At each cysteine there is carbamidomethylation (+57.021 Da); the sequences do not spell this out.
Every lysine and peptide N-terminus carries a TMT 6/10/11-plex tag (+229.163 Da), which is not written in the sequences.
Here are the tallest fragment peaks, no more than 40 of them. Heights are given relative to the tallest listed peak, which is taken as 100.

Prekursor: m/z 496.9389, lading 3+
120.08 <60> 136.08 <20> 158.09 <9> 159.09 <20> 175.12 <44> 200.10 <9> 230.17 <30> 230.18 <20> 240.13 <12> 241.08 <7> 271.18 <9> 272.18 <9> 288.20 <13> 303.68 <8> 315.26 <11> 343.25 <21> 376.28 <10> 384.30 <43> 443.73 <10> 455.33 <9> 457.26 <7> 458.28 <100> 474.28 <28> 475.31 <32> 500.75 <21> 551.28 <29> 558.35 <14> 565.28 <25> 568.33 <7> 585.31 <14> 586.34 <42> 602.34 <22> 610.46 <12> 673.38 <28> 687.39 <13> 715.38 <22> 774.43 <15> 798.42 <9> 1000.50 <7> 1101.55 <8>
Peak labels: 175.12 = y1 +R, 288.20 = y2 +L, 474.28 = y3 +W, 602.34 = y4 +Q, 673.38 = y5 +A, 774.43 = y6 +T, 343.25 = b1 +L, 458.28 = b2 +D, 586.34 = b3 +Q, 715.38 = b4 +E, 158.09 = y1-NH3, 271.18 = y2-NH3, 457.26 = y3-NH3, 585.31 = y4-NH3, 568.33 = b3-H2O, 798.42 = b5-H2O, 315.26 = a1, 558.35 = a3, 687.39 = a4, 200.10 = internal AQ, 159.09 = imm(W), 230.17 = tag ion
Best match: LDQETAQWLR (prob. 99%)
Chemical formula: C63[13C]4H106N17[15N]O20
Calculated monoisotopic mass: 1487.7935 Da
Mass error: +0.9 ppm
Intensity explained: 59%
Protein: Phosphopentomutase (PGM2, Q96G03)
Position in protein: 15-24

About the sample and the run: Sampled organism(s): Homo sapiens. Conditions of this sample: run type: fraction series; material: cells; fraction: 4. Proteolysis: trypsin. Instrument: Q Exactive HF (fragmentation by HCD).